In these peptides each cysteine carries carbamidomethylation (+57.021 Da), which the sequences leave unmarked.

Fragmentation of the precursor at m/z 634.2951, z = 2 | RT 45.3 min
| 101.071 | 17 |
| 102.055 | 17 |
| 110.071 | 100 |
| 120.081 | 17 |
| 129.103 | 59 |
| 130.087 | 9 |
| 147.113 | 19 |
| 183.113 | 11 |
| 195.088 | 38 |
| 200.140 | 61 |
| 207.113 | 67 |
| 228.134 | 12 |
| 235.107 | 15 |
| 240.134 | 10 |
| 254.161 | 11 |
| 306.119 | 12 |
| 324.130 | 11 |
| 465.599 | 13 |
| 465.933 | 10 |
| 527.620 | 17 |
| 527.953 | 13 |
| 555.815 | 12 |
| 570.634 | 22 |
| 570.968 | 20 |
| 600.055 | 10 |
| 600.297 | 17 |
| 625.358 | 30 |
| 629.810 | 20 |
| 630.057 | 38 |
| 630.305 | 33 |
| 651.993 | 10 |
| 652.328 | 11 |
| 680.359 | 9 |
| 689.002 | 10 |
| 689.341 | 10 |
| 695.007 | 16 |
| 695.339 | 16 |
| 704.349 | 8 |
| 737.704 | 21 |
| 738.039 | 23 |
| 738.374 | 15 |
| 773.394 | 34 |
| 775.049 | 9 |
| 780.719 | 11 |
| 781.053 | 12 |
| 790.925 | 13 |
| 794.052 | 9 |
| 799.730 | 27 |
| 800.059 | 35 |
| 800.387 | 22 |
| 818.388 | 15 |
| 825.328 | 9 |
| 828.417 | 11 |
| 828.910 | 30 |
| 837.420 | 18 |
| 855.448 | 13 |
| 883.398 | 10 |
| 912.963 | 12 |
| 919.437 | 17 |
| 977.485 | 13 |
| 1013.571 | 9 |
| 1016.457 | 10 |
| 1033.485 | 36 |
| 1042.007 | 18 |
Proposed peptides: {"SFNTNEDIAEK": "90%"}
Monoisotopic mass: 1266.5728 Da
Backbone bonds with an ion: 5 of 10
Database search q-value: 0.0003
Neutral mass: 1266.576 Da
Explained peaks:
  102.055 E immonium
  120.081 F immonium
  129.103 y1-H2O
  130.087 y1-NH3
  147.113 y1
  207.113 a2
  235.107 b2
  704.349 y6
  800.387 y7-H2O
  818.388 y7
  919.437 y8
  1016.457 y9-NH3
  1033.485 y9

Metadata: Sample details: material: tempeh; extract: SDS lysate, S-Trap tryptic peptides. Digestion protease: trypsin. MS/MS on Orbitrap Exploris 480, fragmentation by HCD.